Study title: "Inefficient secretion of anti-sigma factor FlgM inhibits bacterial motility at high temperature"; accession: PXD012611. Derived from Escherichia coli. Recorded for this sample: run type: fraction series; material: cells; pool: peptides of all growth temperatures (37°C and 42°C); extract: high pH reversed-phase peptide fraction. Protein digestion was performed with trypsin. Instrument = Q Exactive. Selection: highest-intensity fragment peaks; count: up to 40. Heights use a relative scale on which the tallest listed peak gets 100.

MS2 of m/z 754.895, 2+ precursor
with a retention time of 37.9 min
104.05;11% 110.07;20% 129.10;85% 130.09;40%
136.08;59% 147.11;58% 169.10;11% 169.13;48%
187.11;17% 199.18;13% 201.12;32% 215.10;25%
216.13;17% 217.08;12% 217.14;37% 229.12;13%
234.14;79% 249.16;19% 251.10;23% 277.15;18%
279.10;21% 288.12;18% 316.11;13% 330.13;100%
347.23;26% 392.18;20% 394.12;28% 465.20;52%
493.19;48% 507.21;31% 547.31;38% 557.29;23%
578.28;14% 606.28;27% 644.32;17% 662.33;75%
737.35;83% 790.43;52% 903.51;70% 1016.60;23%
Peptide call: VDDYIIKN(deam)AELSK
Assignment confidence: 0.99
Runners-up: -
Modifications: deamidation on N8
Formula: C67H109N15O24
Theoretical neutral mass: 1507.7770 Da
Share of listed intensity explained: 80%
Cleavages seen: 10 of 12
Species: Escherichia coli
Measured neutral mass: 1507.775 Da
Peak assignments: y1-H2O 129.10; y1-NH3 130.09; imm Y 136.08; y1 147.11; a2 187.11; internal LS 201.12; b2 215.10; y2-H2O 216.13; y2 234.14; internal YI-CO 249.16; internal DY-CO 251.10; internal YI 277.15; internal DY 279.10; internal N(deam)AE 316.11; b3 330.13; y3 347.23; internal DYI 392.18; internal DDY 394.12; a4 465.20; b4 493.19; internal DDYI 507.21; y5 547.31; a5 578.28; b5 606.28; y6-H2O 644.32; y6 662.33; y7 790.43; y8 903.51; y9 1016.60